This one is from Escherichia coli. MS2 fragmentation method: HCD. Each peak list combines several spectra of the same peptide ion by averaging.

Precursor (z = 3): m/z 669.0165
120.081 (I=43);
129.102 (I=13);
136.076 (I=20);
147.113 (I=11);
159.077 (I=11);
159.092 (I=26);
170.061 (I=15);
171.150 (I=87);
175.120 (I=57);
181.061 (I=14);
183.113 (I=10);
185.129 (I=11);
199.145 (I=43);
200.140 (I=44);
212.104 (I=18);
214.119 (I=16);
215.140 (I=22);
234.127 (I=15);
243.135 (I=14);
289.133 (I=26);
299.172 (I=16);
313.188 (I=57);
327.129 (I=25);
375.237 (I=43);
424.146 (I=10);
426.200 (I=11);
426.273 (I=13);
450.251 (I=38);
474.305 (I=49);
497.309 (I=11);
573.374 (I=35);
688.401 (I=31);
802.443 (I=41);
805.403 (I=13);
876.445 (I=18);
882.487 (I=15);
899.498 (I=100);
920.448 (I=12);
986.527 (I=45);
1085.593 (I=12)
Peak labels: 175.120 is y1 +R, 375.237 is y3 +SI, 474.305 is y4 +V, 573.374 is y5 +V, 688.401 is y6 +D, 802.443 is y7 +N, 899.498 is y8 +P, 450.251 is y8^2+, 986.527 is y9 +S, 1085.593 is y10 +V, 199.145 is b2 +VV, 313.188 is b3 +N, 426.273 is b4 +I, 497.309 is b5 +A, 920.448 is b8 +SY(no2)Q, 171.150 is a2, 159.077 is internal-AS, 185.129 is internal-IA, 212.104 is internal-PN, 214.119 is internal-VN, 299.172 is internal-NIA, 327.129 is internal-PND, 424.146 is internal-SY(no2)Q, 426.200 is internal-PNDV, 136.076 is imm. Y
Possible peptides:
* VVNIASY(no2)QVSPNDVVSIR: 0.99
PTMs: nitration on Y7 | Share of listed intensity explained: 73% | Bonds covered: 13 of 17 | Species: Escherichia coli | Order not shown by the fragments: S6-Q8, S16-I17